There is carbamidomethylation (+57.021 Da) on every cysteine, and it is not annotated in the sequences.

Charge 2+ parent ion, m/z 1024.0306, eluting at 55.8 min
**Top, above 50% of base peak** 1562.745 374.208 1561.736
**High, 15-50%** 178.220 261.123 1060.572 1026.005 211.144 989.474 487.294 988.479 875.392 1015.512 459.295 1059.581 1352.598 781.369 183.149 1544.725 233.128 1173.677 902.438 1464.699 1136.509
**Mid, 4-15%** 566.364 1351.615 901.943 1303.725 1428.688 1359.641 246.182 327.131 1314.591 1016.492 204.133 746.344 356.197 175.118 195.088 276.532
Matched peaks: {"y2": 246.182, "y9": 1059.581, "b2": 195.088, "b7": 746.344, "b8": 875.392, "b9": 988.479, "b12": 1314.591, "p-NH3(2+)": 1015.512}
Best hit: HGYTSSLELPDNILNFVK [very likely, 90%]
Modified residues: none
Error: +2.2 ppm
Matched intensity: 13%
Protein: Semaphorin-4C (SEMA4C, Q9C0C4)
Order taken from the database: H1-G2, Y3-L7, P10-N12, I13-F16, V17-K18

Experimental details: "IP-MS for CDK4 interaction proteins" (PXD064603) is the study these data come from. The sample originates from Homo sapiens. Experimental condition: strain: HEK-293T; material: cells; genotype: Flag-CDK4 overexpression; treatment: anti-Flag immunoprecipitation; time: 48 h after transfection; extract: Flag M2-agarose pull-down, SDS-PAGE. Cleavage enzyme: trypsin. Spectra from Orbitrap Fusion Lumos, fragmentation method HCD.